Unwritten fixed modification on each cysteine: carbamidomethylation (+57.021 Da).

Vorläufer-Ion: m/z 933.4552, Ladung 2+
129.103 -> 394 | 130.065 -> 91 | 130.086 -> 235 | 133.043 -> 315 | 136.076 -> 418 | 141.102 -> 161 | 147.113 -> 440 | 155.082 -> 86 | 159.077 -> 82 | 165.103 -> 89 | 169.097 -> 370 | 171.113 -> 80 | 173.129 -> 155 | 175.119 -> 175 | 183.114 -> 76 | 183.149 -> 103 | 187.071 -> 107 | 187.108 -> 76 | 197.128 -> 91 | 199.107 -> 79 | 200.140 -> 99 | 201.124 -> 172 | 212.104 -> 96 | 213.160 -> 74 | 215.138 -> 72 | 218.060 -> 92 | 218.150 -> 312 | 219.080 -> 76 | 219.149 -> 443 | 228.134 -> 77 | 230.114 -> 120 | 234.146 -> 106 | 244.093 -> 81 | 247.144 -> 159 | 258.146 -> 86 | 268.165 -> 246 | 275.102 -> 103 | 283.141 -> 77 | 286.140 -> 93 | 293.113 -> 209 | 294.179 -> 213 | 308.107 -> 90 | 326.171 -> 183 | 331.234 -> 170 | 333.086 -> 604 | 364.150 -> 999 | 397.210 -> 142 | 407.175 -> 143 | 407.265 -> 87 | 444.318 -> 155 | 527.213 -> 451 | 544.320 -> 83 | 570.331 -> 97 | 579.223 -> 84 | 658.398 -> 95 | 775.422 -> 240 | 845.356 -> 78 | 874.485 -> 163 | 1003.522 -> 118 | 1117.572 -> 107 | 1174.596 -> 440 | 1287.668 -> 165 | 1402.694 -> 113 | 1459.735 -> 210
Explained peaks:
333.086	internal CGD
219.149	a2
147.113	y1
1174.596	y11
129.103	y1-H2O
133.043	imm. C(cam)
218.150	y2
775.422	y7
130.086	y1-NH3
1459.735	y14
201.124	y2-NH3
331.234	y3
1287.668	y12
874.485	y8
247.144	b2
444.318	y4
407.175	b3
1003.522	y9
1402.694	y13
1117.572	y10
200.140	y2-H2O
286.140	internal GDL
579.223	b5
845.356	b8-H2O
Rank 1: VFCGDLGNEVSDELLAK
Posterior probability: 99%
Mods: only the fixed ones; Formula: C80H128N20O29S; Calculated monoisotopic mass: 1864.8877 Da; Mass error: +4.4 ppm; Bond coverage: 13 of 16; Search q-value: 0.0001; From protein: RNA-binding protein 42 (rbm-42, Q9N394); Protein's organism: Caenorhabditis elegans; Observed mass: 1864.896 Da

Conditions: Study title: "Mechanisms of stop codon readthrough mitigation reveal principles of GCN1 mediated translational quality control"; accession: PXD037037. Species in the dataset: Caenorhabditis elegans and Homo sapiens. The protease here was trypsin. Run on Q Exactive HF, fragmented with HCD.